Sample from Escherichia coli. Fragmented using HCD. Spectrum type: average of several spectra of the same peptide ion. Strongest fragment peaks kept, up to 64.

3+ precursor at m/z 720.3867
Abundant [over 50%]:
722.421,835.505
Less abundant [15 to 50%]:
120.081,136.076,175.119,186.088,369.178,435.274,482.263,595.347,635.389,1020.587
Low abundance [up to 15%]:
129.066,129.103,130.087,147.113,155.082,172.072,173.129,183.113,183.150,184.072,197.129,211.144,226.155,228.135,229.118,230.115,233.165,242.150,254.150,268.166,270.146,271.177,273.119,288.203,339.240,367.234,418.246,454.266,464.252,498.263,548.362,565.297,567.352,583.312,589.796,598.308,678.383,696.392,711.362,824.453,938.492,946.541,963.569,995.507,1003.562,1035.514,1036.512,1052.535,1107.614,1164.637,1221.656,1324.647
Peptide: LPGVDITQNGGSGQLSSIFIR
Confidence: 0.99
Modifications: none
Theoretical neutral mass: 2158.1382 Da
Intensity explained: 80%
Protein match: Vitamin B12 transporter BtuB (btuB, P06129)
Protein's organism: Escherichia coli
Order not fixed by the main ion series: L1-P2
Interpreted peaks: 120.081 immonium F; 155.082 int. PG; 172.072 int. NG; 175.119 y1; 183.150 a2; 186.088 int. GQ; 211.144 b2; 229.118 int. DI; 230.115 int. TQ; 242.150 int. QL; 254.150 int. PGV; 268.166 b3; 271.177 y2-NH3; 273.119 int. SGQ; 288.203 y2; 339.240 a4; 367.234 b4; 369.178 int. PGVD; 435.274 y3; 454.266 a5; 464.252 b5-H2O; 482.263 b5; 548.362 y4; 567.352 a6; 583.312 int. PGVDIT; 595.347 b6; 635.389 y5; 678.383 b7-H2O; 696.392 b7; 722.421 y6; 824.453 b8; 835.505 y7; 938.492 b9; 946.541 y8-NH3; 963.569 y8; 995.507 b10; 1003.562 y9-NH3; 1020.587 y9; 1035.514 b11-NH3; 1052.535 b11; 1107.614 y10; 1164.637 y11; 1221.656 y12; 1324.647 b14